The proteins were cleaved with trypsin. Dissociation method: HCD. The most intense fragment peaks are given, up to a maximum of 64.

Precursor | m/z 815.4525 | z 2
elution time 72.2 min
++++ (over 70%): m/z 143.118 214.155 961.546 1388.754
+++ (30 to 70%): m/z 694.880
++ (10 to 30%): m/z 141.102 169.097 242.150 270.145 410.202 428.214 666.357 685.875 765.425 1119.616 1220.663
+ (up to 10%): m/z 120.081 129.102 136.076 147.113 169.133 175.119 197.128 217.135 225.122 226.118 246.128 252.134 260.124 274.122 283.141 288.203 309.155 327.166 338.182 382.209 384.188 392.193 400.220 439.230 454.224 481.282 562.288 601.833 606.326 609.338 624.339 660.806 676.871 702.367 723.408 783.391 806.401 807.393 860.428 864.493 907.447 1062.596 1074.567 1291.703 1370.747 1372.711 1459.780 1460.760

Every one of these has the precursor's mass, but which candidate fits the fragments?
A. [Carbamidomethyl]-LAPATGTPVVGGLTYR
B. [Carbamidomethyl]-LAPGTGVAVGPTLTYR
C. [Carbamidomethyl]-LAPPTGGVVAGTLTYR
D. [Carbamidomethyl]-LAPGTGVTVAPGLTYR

[Carbamidomethyl]-LAPATGTPVVGGLTYR, candidate A. Matches (b and y ions) = 17 for A, 8 for B, 8 for C and 9 for D.

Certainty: fairly confident
Fragment matches:
mz,ion
961.55,y9
1388.75,y14
214.16,a2
143.12,a1
694.88,y14++
242.15,b2
685.88,y14-H2O++
428.21,int. PATGT
1119.62,y11
169.10,int. AP
1220.66,y12
270.15,int. PAT
666.36,y6
141.10,int. AP-CO
765.43,y7
1062.60,y10
327.17,int. PATG
175.12,y1
1291.70,y13
252.13,int. PAT-H2O
481.28,y9++
136.08,imm(Y)
864.49,y8
601.83,y12-H2O++
197.13,int. PV
609.34,y5
1370.75,y14-H2O
169.13,int. PV-CO
1459.78,y15
260.12,int. TGT
439.23,y3
338.18,y2